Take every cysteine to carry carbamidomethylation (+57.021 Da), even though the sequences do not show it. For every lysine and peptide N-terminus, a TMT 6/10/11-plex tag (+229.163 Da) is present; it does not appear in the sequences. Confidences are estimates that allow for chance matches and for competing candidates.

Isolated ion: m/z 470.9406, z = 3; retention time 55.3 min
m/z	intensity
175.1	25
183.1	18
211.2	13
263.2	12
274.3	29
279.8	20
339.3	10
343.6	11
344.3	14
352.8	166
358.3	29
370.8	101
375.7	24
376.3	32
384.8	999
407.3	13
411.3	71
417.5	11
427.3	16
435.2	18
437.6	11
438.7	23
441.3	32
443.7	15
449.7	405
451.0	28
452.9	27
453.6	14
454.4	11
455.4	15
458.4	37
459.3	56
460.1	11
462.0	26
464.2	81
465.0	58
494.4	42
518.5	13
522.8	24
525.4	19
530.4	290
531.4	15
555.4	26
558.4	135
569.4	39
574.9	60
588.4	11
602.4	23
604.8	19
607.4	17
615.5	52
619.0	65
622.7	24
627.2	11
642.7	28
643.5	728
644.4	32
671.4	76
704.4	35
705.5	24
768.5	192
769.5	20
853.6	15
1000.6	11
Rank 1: VSGGLPLM(+15.99)HVR (confidence 0.99)
Elemental formula: C59[13C]4H108N17[15N]O16S
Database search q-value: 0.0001
Source protein: Intermembrane lipid transfer protein VPS13C (VPS13C, Q709C8)
Protein positions: 806-816
Labelled peaks: 175.1 [y1], 274.3 [y2], 370.8 [b6++], 384.8 [y6++], 411.3 [y3], 441.3 [y7++], 530.4 [b4], 531.4 [b4 M+1], 558.4 [y4], 569.4 [b9++], 619.0 [b10++], 643.5 [b5], 644.4 [b5 M+1], 671.4 [y5], 768.5 [y6], 769.5 [y6 M+1], 853.6 [b7], 1000.6 [b8]

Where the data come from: organism=Homo sapiens. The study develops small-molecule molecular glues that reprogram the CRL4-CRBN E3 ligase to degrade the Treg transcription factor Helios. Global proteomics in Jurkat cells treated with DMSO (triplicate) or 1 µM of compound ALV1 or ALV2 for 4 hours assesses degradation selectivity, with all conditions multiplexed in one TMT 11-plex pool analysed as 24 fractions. Sample details: run type: fraction series; strain: Jurkat; material: cells; health: T-cell acute lymphoblastic leukemia cell line; time: 4 hours; tmt channels: vehicle (DMSO) x3, ALV1 1 µM, ALV2 1 µM; fraction: 21. Proteins were subjected to digestion with trypsin. Fragmentation by CID; spectra measured on Orbitrap Fusion Lumos. MS2 resolution: low (0.5 m/z tolerance).